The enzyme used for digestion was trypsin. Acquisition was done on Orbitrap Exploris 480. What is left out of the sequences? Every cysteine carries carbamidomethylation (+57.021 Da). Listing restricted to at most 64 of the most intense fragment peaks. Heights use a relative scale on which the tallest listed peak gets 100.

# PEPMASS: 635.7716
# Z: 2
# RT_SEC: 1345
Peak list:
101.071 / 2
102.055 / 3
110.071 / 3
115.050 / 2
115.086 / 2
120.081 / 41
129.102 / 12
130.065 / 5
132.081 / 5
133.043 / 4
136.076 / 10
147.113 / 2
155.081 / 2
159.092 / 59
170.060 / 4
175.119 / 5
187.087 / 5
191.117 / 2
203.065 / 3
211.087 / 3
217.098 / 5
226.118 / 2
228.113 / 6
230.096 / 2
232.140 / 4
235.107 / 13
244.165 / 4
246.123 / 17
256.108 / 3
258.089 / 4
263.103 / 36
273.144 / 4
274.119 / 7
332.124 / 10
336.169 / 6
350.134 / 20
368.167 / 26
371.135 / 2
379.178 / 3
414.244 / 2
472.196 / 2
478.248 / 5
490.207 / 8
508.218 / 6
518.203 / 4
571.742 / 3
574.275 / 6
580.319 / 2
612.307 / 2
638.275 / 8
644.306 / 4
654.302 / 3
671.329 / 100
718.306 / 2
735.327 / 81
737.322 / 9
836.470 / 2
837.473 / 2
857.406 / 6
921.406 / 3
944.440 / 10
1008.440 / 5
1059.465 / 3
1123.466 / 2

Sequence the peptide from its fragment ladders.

Precursor m/z 635.7716 at 2+ works out to 1269.529 Da neutral mass.

Series: y; read from: C-terminus; start: water plus a proton (19.018):
y1 175.119: +156.101 = R
y2 232.140: +57.021 = G
y3 379.178: +147.038 = M(+15.99)
y4 478.248: +99.070 = V
y5 638.275: +160.027 = C(+57.02)
y6 735.327: +97.052 = P
y7 921.406: +186.079 = W
y8 1008.440: +87.034 = S
y9 1123.466: +115.026 = D
MH+ minus the last y ion: 147.07 = F

b series read N-terminus first; origin at a proton (1.007):
b2 263.103: +262.096 = a gap (could be D + F, or M + M, in either order)
b3 350.134: +87.031 = S

Peptide match FDSWPCVM[Oxidation]GR; calc. mass 1269.527 Da.

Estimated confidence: 99%
Matched peaks: 671.329 y6-CH4SO, 735.327 y6, 159.092 immonium W, 120.081 immonium F, 263.103 b2, 368.167 y6++, 350.134 b3, 246.123 internal-SW-CO, 235.107 a2, 332.124 b3-H2O, 944.440 y8-CH4SO, 638.275 y5, 274.119 internal-SW, 336.169 y6-CH4SO++, 574.275 y5-CH4SO, 857.406 y7-CH4SO, 175.119 y1, 1008.440 y8, 478.248 y4, 232.140 y2, 133.043 immonium C(cam), 258.089 internal-PC, 518.203 b4-H2O, 1059.465 y9-CH4SO, 921.406 y7, 256.108 internal-SW-H2O, 379.178 y3, 203.065 internal-DS, 414.244 y4-CH4SO, 718.306 y6-NH3, 1123.466 y9, 230.096 internal-PC-CO